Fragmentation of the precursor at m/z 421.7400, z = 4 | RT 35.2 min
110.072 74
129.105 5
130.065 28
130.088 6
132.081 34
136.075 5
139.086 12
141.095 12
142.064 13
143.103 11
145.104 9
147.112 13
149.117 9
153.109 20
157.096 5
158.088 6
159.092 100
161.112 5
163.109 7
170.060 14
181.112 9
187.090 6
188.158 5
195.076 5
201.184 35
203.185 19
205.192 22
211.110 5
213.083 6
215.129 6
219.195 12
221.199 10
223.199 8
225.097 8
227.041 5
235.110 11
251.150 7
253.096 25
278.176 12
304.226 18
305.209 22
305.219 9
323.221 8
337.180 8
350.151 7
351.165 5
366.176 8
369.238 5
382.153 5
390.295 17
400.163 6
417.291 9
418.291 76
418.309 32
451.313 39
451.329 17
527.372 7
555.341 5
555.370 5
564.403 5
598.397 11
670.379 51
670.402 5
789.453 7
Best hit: (itraq8)-LHDFETWK(itraq8) (90%)
Precursor mass error: +4.0 ppm; Backbone bonds with an ion: 4 of 7; Organism: Felis catus
Fragment annotation: imm(H) at 110.072; imm(W) at 159.092; b2^2 at 278.176; a1 at 390.295; HDF internal at 400.163; b1 at 418.291; y1 at 451.313; b3 at 670.379

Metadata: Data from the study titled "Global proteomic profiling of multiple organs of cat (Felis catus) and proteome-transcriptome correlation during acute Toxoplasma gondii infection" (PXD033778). Sample origin: Felis catus. Conditions of this sample: time: 7 days post-infection. The digest was prepared with trypsin. These spectra were measured on TripleTOF 5600.